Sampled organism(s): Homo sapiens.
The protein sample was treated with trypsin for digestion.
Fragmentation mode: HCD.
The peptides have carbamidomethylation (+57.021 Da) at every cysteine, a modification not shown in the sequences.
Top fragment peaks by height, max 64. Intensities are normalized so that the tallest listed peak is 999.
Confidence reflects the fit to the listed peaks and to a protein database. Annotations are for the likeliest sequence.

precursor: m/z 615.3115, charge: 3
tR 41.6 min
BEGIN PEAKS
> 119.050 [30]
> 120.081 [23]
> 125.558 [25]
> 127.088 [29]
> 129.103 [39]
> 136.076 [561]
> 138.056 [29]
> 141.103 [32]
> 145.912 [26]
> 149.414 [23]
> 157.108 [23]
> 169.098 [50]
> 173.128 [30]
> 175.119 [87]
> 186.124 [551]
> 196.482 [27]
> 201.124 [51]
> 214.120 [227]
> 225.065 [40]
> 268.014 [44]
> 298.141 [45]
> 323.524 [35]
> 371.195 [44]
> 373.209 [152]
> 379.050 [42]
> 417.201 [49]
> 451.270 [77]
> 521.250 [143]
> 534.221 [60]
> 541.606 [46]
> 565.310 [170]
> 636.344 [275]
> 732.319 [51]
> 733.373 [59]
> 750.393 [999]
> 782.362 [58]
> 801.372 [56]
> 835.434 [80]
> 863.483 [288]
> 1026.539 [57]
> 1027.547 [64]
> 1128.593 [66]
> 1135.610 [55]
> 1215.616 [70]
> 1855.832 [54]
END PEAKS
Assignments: 175.119: y1 +R; 451.270: y3 +YI; 565.310: y4 +N; 636.344: y5 +A; 750.393: y6 +N; 863.483: y7 +I; 1026.539: y8 +Y; 214.120: b2 +NV; 157.108: y1-H2O; 733.373: y6-NH3; 298.141: b3-NH3; 801.372: b8-NH3; 186.124: a2; 173.128: int(VT-CO); 201.124: int(VT); 417.201: int(TDSL); 136.076: immonium Y; 1027.547: y8+i
First choice: NVTDSLSTYINANYIR
Certainty: near certain, 99%
Next best: none in contention
PTMs: none
Molecular formula: C80H126N22O28
Theoretical neutral mass: 1842.9112 Da
Protein's organism: Homo sapiens
Measured neutral mass: 1842.913 Da